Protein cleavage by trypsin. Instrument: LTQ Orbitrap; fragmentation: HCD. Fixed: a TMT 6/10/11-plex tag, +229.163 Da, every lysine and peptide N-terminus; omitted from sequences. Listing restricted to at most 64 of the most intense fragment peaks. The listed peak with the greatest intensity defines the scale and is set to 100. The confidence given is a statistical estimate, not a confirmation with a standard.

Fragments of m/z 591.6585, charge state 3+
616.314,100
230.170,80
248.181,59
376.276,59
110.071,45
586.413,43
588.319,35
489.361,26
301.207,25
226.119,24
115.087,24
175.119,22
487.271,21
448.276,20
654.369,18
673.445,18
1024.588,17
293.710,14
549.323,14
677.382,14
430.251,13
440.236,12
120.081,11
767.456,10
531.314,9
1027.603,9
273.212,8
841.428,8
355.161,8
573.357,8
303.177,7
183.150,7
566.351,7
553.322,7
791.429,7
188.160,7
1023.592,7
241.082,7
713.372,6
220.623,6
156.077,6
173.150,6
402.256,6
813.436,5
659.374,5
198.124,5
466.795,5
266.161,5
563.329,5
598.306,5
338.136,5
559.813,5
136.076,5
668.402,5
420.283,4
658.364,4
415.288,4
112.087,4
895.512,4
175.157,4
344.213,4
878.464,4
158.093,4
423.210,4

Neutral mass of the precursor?
Using (m/z − 1.00728) × 3, the mass is 1771.954 Da.

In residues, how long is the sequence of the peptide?
The peptide is 13 residues long.

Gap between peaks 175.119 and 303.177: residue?
The interval measures 128.058 and matches glutamine (Q), residue mass 128.059.

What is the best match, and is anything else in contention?
1. AFTQNSQLTLHQR	99%

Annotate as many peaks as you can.
imm(H) at 110.071, imm(R-NH3) at 112.087, imm(F) at 120.081, y1-NH3 at 158.093, y1 at 175.119, y3²⁺ at 220.623, intact tag at 230.170, a1 at 273.212, b1 at 301.207, y2 at 303.177, a2 at 420.283, y3-NH3 at 423.210, y3 at 440.236, b2 at 448.276, b3-H2O at 531.314, b3 at 549.323, y4 at 553.322, y5 at 654.369, b4-H2O at 659.374, b4 at 677.382, y6 at 767.456, b5 at 791.429, b6 at 878.464, y7 at 895.512

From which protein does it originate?
Zinc finger protein 420 (ZNF420, Q8TAQ5), residues 259 to 271.